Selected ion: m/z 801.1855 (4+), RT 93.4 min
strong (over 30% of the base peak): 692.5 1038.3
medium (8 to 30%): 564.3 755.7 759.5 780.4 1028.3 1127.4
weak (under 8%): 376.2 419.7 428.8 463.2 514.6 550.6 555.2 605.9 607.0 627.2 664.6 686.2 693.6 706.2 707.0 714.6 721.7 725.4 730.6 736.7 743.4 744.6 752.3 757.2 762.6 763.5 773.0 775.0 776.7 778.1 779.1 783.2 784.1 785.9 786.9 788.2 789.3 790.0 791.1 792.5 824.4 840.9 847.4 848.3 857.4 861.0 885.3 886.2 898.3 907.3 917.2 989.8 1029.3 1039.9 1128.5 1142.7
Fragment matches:
376.2 → y1 +K(+229.16)
752.3 → y4 +GYR
1038.3 → y16^2+
692.5 → y16^3+
555.2 → b3 +(+229.16)-VLL
743.4 → b5 +TS
1028.3 → b8 +IDG
1127.4 → b9 +V
564.3 → b9^2+
1128.5 → b9 13C
Top candidate: (+229.16)-VLLTSIDGVPGSDYINANYIDGYRK(+229.16) - almost certain
PTMs: a TMT 6/10/11-plex tag on the N-terminus and a TMT 6/10/11-plex tag on K25 | Formula: C139[13C]8H231N33[15N]2O44 | Precursor mass error: +0.2 ppm | Matched intensity: 53% | Backbone bonds with an ion: 6 of 24 | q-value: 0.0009 | From protein: Receptor-type tyrosine-protein phosphatase F (Ptprf, A2A8L5) | Location: 1383-1407 | Observed mass: 3200.713 Da

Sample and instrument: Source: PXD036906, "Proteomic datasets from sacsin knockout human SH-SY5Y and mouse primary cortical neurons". Biological source: Mus musculus. Digestion enzyme: trypsin. Precursor fragmentation: CID. Low-resolution MS/MS; allow 0.5 m/z on fragment masses.